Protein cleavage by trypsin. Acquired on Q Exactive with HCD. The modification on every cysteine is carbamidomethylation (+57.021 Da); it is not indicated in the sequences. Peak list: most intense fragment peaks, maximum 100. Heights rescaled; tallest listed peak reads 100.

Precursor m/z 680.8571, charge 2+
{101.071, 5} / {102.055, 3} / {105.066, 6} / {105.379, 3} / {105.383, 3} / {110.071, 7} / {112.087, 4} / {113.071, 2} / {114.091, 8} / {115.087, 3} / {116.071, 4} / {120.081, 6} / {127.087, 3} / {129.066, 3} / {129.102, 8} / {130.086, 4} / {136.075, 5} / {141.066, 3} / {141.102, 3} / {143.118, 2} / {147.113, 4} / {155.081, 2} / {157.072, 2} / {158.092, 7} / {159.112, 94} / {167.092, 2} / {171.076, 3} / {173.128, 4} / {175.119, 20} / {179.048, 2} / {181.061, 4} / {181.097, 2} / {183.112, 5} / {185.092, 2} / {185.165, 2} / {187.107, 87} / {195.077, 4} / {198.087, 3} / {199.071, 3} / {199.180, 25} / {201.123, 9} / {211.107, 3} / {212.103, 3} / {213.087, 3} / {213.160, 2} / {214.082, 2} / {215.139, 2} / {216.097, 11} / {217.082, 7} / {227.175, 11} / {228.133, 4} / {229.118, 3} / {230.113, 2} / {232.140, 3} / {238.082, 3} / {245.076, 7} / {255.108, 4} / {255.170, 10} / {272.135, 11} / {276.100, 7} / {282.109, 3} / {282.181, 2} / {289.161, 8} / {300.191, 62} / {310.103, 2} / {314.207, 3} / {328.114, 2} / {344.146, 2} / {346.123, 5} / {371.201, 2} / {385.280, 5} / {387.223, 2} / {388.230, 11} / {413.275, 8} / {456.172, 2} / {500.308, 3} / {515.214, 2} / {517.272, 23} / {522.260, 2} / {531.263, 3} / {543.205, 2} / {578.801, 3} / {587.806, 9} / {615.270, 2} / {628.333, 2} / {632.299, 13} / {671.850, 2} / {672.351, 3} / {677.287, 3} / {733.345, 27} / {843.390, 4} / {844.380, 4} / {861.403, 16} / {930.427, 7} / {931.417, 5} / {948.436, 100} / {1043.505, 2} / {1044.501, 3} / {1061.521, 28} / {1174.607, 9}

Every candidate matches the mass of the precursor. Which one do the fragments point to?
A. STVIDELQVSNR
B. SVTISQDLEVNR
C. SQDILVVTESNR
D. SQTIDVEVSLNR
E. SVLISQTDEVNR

Candidate E.

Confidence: 0.99
Annotated peaks:
- imm Q, 101.071
- imm E, 102.055
- imm R-NH3, 112.087
- y1-NH3, 158.092
- a2, 159.112
- internal IS-CO, 173.128
- y1, 175.119
- internal IS-H2O, 183.112
- internal VL-CO, 185.165
- b2, 187.107
- internal SQ-H2O, 198.087
- internal TD-H2O, 199.071
- internal LI-CO, 199.180
- internal IS, 201.123
- internal EV-H2O, 211.107
- internal QT-H2O, 212.103
- internal VL, 213.160
- internal SQ, 216.097
- internal TD, 217.082
- internal LI, 227.175
- internal EV, 229.118
- internal QT, 230.113
- internal DE, 245.076
- y2-NH3, 272.135
- b3-H2O, 282.181
- y2, 289.161
- b3, 300.191
- internal LIS, 314.207
- internal TDE-H2O, 328.114
- internal DEV, 344.146
- internal TDE, 346.123
- y3-NH3, 371.201
- a4, 385.280
- y3, 388.230
- b4, 413.275
- b5, 500.308
- y4, 517.272
- y9-H2O++, 522.260
- y9++, 531.263
- y10-H2O++, 578.801
- y10++, 587.806
- y5-NH3, 615.270
- y11-H2O++, 628.333
- y5, 632.299
- p-H2O++, 671.850
- p-H2O++ M+1, 672.351
- y6, 733.345
- y7-H2O, 843.390
- y7-NH3, 844.380
- y7, 861.403
- y8-H2O, 930.427
- y8-NH3, 931.417
- y8, 948.436
- y9-H2O, 1043.505
- y9-NH3, 1044.501
- y9, 1061.521
- y10, 1174.607